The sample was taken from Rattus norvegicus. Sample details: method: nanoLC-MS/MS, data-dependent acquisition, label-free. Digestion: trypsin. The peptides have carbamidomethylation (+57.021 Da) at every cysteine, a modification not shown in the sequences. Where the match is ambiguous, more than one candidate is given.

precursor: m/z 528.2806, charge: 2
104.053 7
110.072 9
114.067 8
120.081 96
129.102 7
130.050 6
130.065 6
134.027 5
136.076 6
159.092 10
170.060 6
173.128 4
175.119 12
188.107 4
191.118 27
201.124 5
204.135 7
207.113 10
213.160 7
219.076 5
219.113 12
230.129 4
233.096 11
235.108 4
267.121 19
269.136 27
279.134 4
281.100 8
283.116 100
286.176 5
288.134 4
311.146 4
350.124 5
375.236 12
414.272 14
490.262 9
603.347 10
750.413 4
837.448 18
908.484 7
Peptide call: FASFIDTVR (0.99)
Modified residues: none | Chemical formula: C49H74N12O14 | Error: +1.8 ppm | Protein match: Keratin, type II cytoskeletal 2 epidermal (Krt2, Q6IG02) | Taxon: Rattus norvegicus | Order not fixed by the main ion series: T7-V8
Annotated peaks:
* 175.119 = y1+ +R
* 375.236 = y3+ +TV
* 490.262 = y4+ +D
* 603.347 = y5+ +I
* 750.413 = y6+ +F
* 837.448 = y7+ +S
* 908.484 = y8+ +A
* 219.113 = b2+ +FA
* 288.134 = b3-H2O+
* 191.118 = a2+
* 120.081 = immonium F